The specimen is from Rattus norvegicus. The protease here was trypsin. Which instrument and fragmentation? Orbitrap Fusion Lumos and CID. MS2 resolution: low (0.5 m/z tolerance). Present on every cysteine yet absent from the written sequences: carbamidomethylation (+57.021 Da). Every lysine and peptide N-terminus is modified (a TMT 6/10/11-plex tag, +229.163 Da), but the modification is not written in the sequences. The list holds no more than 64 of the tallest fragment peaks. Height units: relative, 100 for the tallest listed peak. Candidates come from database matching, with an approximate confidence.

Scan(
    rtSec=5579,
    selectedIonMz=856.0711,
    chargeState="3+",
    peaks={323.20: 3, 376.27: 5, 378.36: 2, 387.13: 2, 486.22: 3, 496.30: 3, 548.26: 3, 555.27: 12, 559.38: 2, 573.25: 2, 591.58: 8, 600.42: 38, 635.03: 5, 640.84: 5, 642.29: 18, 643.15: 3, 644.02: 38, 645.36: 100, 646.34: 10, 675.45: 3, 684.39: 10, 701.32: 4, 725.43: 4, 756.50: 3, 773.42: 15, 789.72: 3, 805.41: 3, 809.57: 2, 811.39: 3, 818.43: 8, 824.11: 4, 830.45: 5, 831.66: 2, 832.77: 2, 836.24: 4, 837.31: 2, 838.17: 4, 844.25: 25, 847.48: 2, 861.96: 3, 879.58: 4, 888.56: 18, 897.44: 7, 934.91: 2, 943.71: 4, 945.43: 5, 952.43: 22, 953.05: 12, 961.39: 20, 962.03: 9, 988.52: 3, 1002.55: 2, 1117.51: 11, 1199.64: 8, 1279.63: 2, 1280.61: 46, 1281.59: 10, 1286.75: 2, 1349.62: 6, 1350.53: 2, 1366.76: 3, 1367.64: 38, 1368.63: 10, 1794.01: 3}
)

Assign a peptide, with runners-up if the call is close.
QQSQEDGDYSPNGSAQPGDK
Est. probability: 0.99
Competing matches: none

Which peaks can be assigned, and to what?
y4²⁺ = 323.20; y1 = 376.27; y5²⁺ = 387.13; b2 = 486.22; y3 = 548.26; b3-H2O = 555.27; b3 = 573.25; y10-H2O²⁺ = 591.58; y10²⁺ = 600.42; y11-H2O²⁺ = 635.03; y11²⁺ = 644.02; y4 = 645.36; y4+i = 646.34; b10-H2O²⁺ = 675.45; b4-NH3 or b10²⁺ = 684.39; b4 = 701.32; y12²⁺ = 725.43; y5-NH3 = 756.50; y5 = 773.42; y14²⁺ = 811.39; b13²⁺ = 818.43; b5 = 830.45; b14²⁺ = 861.96; b15-H2O²⁺ = 888.56; b15²⁺ = 897.44; b6 = 945.43; b16-H2O²⁺ = 952.43; b16²⁺ = 961.39; y8 = 988.52; b7 = 1002.55; b8 = 1117.51; y10 = 1199.64; b9 = 1280.61; b9+i = 1281.59; y11 = 1286.75; b10-H2O = 1349.62; b10 = 1367.64; b10+i = 1368.63

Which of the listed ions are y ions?
y1, y3, y4, y5, y8, y10, y11, y12 and y14.

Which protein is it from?
2-oxoadipate dehydrogenase complex component E1 (Dhtkd1, Q4KLP0), residues 305 to 324 (shared; other genes: 1).

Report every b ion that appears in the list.
b2, b3, b4, b5, b6, b7, b8, b9, b10, b13, b14, b15 and b16.